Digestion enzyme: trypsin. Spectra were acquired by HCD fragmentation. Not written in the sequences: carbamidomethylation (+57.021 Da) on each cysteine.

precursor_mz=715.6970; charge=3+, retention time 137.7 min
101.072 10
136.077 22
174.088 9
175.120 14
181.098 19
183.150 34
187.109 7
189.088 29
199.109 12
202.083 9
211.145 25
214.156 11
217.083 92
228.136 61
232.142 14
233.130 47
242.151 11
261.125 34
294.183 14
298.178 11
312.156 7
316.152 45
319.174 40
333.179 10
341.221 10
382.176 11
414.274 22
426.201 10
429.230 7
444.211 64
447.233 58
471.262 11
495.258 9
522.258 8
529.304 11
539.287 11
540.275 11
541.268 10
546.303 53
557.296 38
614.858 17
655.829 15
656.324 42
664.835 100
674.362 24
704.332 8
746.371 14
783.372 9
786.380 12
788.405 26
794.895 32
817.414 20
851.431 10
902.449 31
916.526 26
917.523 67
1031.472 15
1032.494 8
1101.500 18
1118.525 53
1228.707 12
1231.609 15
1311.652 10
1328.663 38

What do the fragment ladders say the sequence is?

The precursor at m/z 715.6970 with charge 3+ has a neutral mass of 2144.069 Da.

For the y series, read from the C-terminus and start from water plus a proton (19.018):
y1 175.120: +156.102 = R
y2 232.142: +57.022 = G
y3 319.174: +87.032 = S
y4 447.233: +128.059 = Q
y5 546.303: +99.070 = V
y6 674.362: +128.059 = Q
y7 788.405: +114.043 = N
y8 902.449: +114.044 = N
y10 1118.525: +216.076 = tentatively D + T, or E + S, order unknown
y11 1231.609: +113.084 = L/I
y12 1328.663: +97.054 = P
From the final y ion to the whole peptide (MH+): 816.41 = a gap (residues unknown)

With a proton (1.007) as the starting point, the b ladder from the N-terminus reads:
b2 217.083: +216.076 = tentatively D + T, or E + S, order unknown
b3 316.152: +99.069 = V
b4 444.211: +128.059 = Q
b5 557.296: +113.085 = L/I
b7 817.414: +260.118 = tentatively L/I + M(+15.99), or P + Y, order unknown

Sequence with mass gaps: {216.076}VQL{260.118}PL{216.076}NNQVQSGR. L = Leu or Ile.

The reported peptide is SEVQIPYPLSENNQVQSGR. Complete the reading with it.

216.076 = SE (calculated 216.075)
260.118 = PY (calculated 260.116)
216.076 = SE (calculated 216.075)
Total: 2144.050 Da calculated, 2144.069 Da from the precursor.

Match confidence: 0.99
Fragment annotation:
y12^2	664.835
b2	217.083
b4	444.211
VQ internal	228.136
y4	447.233
y10	1118.525
y5	546.303
PY-CO internal	233.130
b3	316.152
y12-NH3^2	656.324
y3	319.174
b5	557.296
y12	1328.663
IP-CO internal	183.150
PY internal	261.125
y14^2	794.895
y8	902.449
a2	189.088
y7	788.405
IP internal	211.145
y6	674.362
imm. Y	136.077
b7	817.414
y10-NH3	1101.500
y12-H2O^2	655.829
y11	1231.609
y1	175.120
y2	232.142
y13^2	746.371
y14-NH3^2	786.380
QI internal	242.151
PLS internal	298.178
b5-H2O	539.287
QI-CO internal	214.156
a5	529.304
IPYP internal	471.262
b4-H2O	426.201
y15^2	851.431
VQI internal	341.221
imm. Q	101.072
PLSEN internal	541.268